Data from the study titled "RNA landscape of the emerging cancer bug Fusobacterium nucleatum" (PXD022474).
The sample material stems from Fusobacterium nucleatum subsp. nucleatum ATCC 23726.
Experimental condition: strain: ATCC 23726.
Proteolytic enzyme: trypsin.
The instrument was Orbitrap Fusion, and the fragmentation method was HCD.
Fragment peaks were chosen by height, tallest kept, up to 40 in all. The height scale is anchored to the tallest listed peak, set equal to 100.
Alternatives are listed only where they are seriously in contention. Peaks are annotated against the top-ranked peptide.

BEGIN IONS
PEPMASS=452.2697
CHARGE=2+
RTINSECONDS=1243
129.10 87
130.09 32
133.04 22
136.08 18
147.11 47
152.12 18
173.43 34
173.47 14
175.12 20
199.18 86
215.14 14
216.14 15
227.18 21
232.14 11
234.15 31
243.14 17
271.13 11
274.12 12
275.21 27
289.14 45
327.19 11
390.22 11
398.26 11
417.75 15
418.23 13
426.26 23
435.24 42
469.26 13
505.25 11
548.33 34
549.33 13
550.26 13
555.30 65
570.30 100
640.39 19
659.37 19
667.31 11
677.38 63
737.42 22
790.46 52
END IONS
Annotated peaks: 147.11 is y1+ +K; 275.21 is y2+ +K; 435.24 is y3+ +C(cam); 548.33 is y4+ +I; 677.38 is y5+ +E; 790.46 is y6+ +L; 227.18 is b2+ +IL; 129.10 is y1-H2O+; 130.09 is y1-NH3+; 199.18 is a2+; 133.04 is imm(C(cam))
Hits:
#1 ILEIC(cam)KK, probability 0.99
Mods: carbamidomethylation on C5
Chemical formula: C40H74N10O11S
Precursor error: -1.2 ppm
Matched intensity: 45%
Backbone bonds with an ion: 6 of 6
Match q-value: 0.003
Species: Fusobacterium nucleatum
Neutral mass: 902.525 Da
Order not shown by the fragments: none